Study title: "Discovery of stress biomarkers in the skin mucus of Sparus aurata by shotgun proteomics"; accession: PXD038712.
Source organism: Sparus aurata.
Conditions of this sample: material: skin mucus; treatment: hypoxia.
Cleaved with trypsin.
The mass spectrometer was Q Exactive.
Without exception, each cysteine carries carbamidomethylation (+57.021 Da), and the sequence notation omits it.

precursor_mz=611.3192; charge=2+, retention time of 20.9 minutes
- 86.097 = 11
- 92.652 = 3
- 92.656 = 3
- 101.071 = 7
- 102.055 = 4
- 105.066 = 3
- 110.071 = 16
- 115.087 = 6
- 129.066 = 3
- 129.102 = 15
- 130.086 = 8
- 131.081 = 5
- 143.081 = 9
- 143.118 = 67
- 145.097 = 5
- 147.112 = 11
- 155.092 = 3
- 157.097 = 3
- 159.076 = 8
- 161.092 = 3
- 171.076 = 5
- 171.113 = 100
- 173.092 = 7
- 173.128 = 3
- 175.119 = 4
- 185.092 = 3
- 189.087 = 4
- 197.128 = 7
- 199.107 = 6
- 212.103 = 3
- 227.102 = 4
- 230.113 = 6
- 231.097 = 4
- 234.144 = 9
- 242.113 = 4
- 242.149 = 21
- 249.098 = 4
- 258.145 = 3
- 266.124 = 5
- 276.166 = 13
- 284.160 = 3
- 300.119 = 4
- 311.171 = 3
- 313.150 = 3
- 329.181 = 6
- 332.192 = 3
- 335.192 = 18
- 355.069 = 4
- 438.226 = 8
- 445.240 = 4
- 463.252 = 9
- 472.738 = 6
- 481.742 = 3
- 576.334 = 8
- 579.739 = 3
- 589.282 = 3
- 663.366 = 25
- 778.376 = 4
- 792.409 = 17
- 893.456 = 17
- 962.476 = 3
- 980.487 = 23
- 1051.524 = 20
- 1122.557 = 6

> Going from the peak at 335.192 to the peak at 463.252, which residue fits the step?
For a gap of 128.060, the match is glutamine (Q), with residue mass 128.059.

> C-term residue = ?
Lysine, written K.

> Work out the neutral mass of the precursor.
With 1.00728 as the proton mass, (m/z − 1.00728) × 2 = 1220.624 Da.

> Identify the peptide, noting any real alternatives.
1. VAASTESLQTSK (99%)

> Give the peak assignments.
y1 147.112, y2 234.144, y3 335.192, y4 463.252, y5 576.334, y6 663.366, y7 792.409, y8 893.456, y9 980.487, y10 1051.524, y11 1122.557, b2 171.113, b3 242.149, b4 329.181, y1-H2O 129.102, y1-NH3 130.086, y4-H2O 445.240, y8-H2O 2+ 438.226, y9-H2O 962.476, y9-H2O 2+ 481.742, b4-H2O 311.171, a2 143.118, internal-AA-CO 115.087, internal-AS-CO 131.081, internal-AA 143.081, internal-AS 159.076, internal-ST-CO 161.092, internal-ST-H2O 171.076, internal-ST 189.087, internal-QT-H2O 212.103, internal-QT 230.113, internal-TE 231.097, immonium L/I 86.097, immonium Q 101.071, immonium E 102.055

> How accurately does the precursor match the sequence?
The calculated value is m/z 611.3197, and the resulting error is -0.8 ppm.

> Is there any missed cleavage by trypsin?
Zero missed sites.

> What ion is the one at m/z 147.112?
m/z 147.112 is y1: the last residue (K), charge 1+.

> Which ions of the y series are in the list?
y1, y2, y3, y4, y5, y6, y7, y8, y9, y10 and y11.